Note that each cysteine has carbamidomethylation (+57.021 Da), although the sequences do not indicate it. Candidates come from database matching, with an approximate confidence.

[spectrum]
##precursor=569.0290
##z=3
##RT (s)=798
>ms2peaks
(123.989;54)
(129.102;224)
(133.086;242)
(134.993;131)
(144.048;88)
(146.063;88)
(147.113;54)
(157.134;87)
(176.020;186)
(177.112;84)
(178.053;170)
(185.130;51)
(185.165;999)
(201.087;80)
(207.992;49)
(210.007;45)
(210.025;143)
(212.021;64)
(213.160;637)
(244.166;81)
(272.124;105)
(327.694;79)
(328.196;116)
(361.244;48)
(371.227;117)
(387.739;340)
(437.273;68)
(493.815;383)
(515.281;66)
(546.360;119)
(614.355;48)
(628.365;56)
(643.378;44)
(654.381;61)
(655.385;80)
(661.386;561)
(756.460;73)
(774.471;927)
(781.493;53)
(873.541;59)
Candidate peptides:
* AEAIKALVKPQAIKPK (0.90)
Modified residues: none
Monoisotopic mass: 1704.0662 Da
Precursor error: -0.6 ppm
Bonds covered: 5 of 15
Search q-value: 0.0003
Precursor neutral mass: 1704.065 Da
Residues whose order the peaks leave open: A1-E2, I4-K9, P10-K14
Identified fragments: 129.102 y1-H2O, 147.113 y1, 201.087 b2, 244.166 y2, 272.124 b3, 781.493 y7

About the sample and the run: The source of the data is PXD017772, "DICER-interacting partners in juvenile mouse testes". The specimen is from Mus musculus. The sample: material: testis lysate; time: 17-18 days postpartum; treatment: anti-DICER immunoprecipitation; extract: immunoprecipitate, on-bead trypsin digest. Digested with trypsin. Run on Q Exactive HF-X, fragmented with HCD.